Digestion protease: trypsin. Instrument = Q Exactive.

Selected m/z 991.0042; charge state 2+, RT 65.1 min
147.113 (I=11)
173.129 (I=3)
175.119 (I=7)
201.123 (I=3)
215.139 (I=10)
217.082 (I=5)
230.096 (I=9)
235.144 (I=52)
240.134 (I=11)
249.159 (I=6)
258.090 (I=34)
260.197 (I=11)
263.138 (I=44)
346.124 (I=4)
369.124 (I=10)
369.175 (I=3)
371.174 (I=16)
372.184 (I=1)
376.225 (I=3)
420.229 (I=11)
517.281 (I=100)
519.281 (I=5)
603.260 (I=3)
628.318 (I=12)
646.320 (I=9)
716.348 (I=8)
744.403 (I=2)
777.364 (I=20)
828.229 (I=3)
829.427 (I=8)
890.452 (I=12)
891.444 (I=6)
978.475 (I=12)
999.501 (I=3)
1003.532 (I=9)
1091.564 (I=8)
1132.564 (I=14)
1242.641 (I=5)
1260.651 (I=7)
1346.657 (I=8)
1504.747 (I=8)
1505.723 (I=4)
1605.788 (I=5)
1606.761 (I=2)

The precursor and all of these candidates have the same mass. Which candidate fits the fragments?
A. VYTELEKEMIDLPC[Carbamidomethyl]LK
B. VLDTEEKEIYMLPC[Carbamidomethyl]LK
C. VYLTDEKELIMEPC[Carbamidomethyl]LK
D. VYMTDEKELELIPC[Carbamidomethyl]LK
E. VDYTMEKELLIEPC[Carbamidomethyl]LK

Select C (VYLTDEKELIMEPC[Carbamidomethyl]LK).

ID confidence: 0.99
Fragment annotation: 147.113 = y1; 215.139 = LT internal; 217.082 = TD internal; 230.096 = PC[Carbamidomethyl]-CO internal; 235.144 = a2; 258.090 = PC[Carbamidomethyl] internal; 260.197 = y2; 263.138 = b2; 346.124 = TDE internal; 371.174 = PC[Carbamidomethyl]L internal; 376.225 = b3; 420.229 = y3; 517.281 = y4; 628.318 = y5-H2O; 646.320 = y5; 777.364 = y6; 890.452 = y7; 978.475 = b8; 1003.532 = y8; 1091.564 = b9; 1132.564 = y9; 1242.641 = y10-H2O; 1260.651 = y10; 1504.747 = y12; 1605.788 = y13